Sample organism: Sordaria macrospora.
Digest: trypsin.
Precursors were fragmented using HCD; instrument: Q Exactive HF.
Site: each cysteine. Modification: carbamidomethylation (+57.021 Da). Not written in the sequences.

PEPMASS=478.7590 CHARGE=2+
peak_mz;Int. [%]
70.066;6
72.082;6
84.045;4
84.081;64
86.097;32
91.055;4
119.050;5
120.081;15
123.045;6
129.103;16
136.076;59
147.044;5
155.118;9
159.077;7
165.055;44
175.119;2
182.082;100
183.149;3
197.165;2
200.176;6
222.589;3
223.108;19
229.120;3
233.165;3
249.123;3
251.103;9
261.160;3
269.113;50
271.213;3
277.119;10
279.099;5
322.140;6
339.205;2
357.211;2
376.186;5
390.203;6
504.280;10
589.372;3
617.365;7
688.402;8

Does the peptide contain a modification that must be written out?
None to report.

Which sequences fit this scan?
KVEFLASY, probability 99%

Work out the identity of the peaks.
72.082 [Imm-V], 84.045 [Imm-E-H2O], 84.081 [Imm-K-NH3], 86.097 [Imm-L/I], 120.081 [Imm-F], 136.076 [Imm-Y], 159.077 [int AS], 182.082 [y(1)], 200.176 [a(2)], 229.120 [int VE], 233.165 [int FL-CO], 249.123 [int EF-CO], 251.103 [y(2)-H2O], 261.160 [int FL], 269.113 [y(2)], 277.119 [int EF], 322.140 [y(3)-H2O], 339.205 [b(3)-H2O], 357.211 [b(3)], 376.186 [int VEF], 390.203 [int EFL], 504.280 [b(4)], 589.372 [a(5)], 617.365 [b(5)], 688.402 [b(6)]

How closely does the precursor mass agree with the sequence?
That is an error of +2.1 ppm, since the calculated m/z is 478.7580.

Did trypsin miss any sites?
Number missed: 1, directly after K1.

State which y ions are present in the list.
y1 and y2.

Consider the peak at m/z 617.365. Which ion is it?
That's b(5) at m/z 617.365, in other words the first 5 residues (KVEFL), charge 1+.